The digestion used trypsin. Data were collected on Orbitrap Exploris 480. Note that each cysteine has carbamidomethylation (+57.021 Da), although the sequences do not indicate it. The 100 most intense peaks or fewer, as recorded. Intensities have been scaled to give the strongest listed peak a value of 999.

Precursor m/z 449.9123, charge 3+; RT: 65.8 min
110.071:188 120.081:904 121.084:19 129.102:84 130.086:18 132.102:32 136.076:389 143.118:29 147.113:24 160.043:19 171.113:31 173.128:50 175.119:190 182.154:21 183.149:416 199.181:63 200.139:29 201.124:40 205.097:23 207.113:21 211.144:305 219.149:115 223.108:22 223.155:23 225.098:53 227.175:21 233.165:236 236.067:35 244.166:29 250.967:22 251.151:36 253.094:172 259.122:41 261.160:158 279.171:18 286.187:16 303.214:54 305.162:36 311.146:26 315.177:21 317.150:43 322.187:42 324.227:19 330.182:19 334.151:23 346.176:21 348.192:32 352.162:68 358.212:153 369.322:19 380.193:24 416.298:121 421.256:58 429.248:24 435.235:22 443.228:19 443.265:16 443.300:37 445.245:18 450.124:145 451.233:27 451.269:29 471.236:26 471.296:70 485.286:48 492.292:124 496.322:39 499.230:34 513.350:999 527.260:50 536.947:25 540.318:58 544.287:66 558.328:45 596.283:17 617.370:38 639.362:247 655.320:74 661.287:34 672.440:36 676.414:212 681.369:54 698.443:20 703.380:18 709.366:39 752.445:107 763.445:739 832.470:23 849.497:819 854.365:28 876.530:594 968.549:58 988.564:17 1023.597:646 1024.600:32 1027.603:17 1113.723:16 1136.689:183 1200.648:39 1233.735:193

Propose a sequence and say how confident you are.
FVDHPLFAVFR (confidence 99%)

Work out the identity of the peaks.
175.119 y1; 322.187 y2; 421.256 y3; 492.292 y4; 639.362 y5; 752.445 y6; 849.497 y7; 1200.648 y10; 499.230 b4; 596.283 b5; 709.366 b6; 305.162 y2-NH3; 832.470 y7-NH3; 219.149 a2; 471.236 a4; 681.369 a6; 352.162 int VDH; 358.212 int PLF; 429.248 int PLFA; 110.071 immonium H; 120.081 immonium F; 121.084 immonium F isotope

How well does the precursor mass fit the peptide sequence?
The deviation from the calculated m/z of 449.9118 is +1.1 ppm.

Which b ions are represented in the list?
b4, b5 and b6.

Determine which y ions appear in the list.
y1, y2, y3, y4, y5, y6, y7 and y10.

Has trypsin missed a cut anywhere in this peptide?
No site was missed.